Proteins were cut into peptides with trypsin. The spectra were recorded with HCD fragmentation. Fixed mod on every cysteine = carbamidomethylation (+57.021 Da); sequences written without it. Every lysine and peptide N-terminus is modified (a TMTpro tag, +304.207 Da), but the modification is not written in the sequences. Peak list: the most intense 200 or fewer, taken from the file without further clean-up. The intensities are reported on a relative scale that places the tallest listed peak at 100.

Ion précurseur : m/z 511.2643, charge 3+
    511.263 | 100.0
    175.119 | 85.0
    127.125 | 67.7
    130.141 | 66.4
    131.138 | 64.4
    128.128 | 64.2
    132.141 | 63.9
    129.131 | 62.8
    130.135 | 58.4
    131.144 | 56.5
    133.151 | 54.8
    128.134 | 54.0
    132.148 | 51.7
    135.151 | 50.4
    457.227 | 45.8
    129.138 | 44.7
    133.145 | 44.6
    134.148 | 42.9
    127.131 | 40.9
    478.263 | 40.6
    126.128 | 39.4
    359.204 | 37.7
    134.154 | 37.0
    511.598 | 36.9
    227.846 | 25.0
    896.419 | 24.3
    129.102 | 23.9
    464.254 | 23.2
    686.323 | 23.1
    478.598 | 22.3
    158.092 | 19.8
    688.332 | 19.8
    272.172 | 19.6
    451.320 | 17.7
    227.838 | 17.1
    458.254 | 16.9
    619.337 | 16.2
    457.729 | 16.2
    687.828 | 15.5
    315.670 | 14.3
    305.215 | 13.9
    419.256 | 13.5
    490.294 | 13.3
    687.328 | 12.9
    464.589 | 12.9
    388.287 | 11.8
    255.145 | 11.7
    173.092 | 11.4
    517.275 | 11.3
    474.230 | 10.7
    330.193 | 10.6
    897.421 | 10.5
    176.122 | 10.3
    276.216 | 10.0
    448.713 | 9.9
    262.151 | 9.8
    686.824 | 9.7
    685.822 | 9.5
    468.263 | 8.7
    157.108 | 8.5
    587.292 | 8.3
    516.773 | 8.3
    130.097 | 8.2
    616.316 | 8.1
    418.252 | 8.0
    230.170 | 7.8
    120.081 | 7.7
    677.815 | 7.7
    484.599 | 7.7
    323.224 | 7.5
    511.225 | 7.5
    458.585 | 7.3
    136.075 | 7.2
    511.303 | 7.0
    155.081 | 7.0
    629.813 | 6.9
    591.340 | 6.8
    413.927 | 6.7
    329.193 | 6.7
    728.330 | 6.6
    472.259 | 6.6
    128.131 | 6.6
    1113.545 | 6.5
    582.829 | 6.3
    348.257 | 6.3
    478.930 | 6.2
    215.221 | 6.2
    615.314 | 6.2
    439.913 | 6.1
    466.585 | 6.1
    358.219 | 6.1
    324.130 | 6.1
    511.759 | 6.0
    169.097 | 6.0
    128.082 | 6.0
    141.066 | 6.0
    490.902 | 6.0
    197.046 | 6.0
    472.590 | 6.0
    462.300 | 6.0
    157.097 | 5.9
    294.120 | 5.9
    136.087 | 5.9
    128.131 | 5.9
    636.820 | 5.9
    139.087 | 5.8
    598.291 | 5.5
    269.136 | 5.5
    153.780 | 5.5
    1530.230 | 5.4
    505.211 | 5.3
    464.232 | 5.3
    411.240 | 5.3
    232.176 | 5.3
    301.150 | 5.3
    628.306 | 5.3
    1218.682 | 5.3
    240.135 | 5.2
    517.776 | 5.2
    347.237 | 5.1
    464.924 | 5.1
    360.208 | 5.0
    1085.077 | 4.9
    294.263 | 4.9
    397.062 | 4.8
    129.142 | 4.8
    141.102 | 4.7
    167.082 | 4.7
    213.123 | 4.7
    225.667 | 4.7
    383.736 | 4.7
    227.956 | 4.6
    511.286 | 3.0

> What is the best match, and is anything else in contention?
NAEPADRDSPR
Probability: 0.99

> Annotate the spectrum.
175.119 y1
272.172 y2
359.204 y3
474.230 y4
315.670 y5++
457.227 y8++
419.256 b1
490.294 b2
619.337 b3
587.292 b8++
157.108 y1-H2O
158.092 y1-NH3
255.145 y2-NH3
728.330 y6-NH3
896.419 y8-NH3
448.713 y8-NH3++
462.300 a2
591.340 a3
511.263 precursor+++
305.215 tag ion
126.128 tag reporter
127.125 tag reporter
127.131 tag reporter
128.128 tag reporter
128.131 tag reporter
128.131 tag reporter
128.134 tag reporter
129.131 tag reporter
129.138 tag reporter
129.142 tag reporter
130.135 tag reporter
130.141 tag reporter
131.138 tag reporter
131.144 tag reporter
132.141 tag reporter
132.148 tag reporter
133.145 tag reporter
133.151 tag reporter
134.148 tag reporter
134.154 tag reporter
135.151 tag reporter
176.122 y1 isotope
360.208 y3 isotope
457.729 y8++ isotope
511.598 precursor+++ isotope
897.421 y8-NH3 isotope

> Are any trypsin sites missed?
1; cleavage was missed after R7.

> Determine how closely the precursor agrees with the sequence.
A theoretical m/z of 511.2643 puts the error at 0.0 ppm.

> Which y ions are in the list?
y1, y2, y3, y4, y5 and y8.